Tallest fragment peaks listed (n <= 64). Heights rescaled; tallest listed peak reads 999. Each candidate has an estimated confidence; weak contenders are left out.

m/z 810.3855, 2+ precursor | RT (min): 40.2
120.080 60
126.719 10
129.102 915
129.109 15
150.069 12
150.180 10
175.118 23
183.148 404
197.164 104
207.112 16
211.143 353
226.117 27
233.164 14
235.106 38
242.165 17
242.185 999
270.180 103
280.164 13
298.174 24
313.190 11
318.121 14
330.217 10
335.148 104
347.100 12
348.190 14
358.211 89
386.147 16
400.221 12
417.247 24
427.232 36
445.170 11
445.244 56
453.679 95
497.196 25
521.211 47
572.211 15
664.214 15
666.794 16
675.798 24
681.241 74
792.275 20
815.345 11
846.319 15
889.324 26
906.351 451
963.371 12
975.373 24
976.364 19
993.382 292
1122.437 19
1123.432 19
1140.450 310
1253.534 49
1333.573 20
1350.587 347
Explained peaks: 175.118 [y1], 335.148 [y2], 521.211 [y4], 681.241 [y5], 906.351 [y7], 453.679 [y7^2+], 993.382 [y8], 497.196 [y8^2+], 1140.450 [y9], 1253.534 [y10], 1350.587 [y11], 675.798 [y11^2+], 270.180 [b2], 318.121 [y2-NH3], 664.214 [y5-NH3], 792.275 [y6-NH3], 889.324 [y7-NH3], 445.170 [y7-NH3^2+], 975.373 [y8-H2O], 976.364 [y8-NH3], 1122.437 [y9-H2O], 1123.432 [y9-NH3], 666.794 [y11-H2O^2+], 129.102 [a1], 242.185 [a2], 183.148 [internal-IP-CO], 207.112 [internal-FS-CO], 211.143 [internal-IP], 226.117 [internal-PQ], 235.106 [internal-FS], 347.100 [internal-C[Carbamidomethyl]GE], 348.190 [internal-LFS], 358.211 [internal-PLF], 386.147 [internal-PQC[Carbamidomethyl]], 445.244 [internal-PLFS], 572.211 [internal-PQC[Carbamidomethyl]GE], 120.080 [immonium F]
Candidates, best first: {"[Carbamidomethyl]-VIPLFSPQC[Carbamidomethyl]GEC[Carbamidomethyl]R": "70%", "anything else": "30%"}

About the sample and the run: Runs compare knockout and wild-type samples across two acquisition batches. The later batch pairs liver and lung samples from individual knockout and wild-type animals; the earlier batch splits samples into H and L groups. Proteins were cut into peptides with trypsin. Fragmentation: HCD.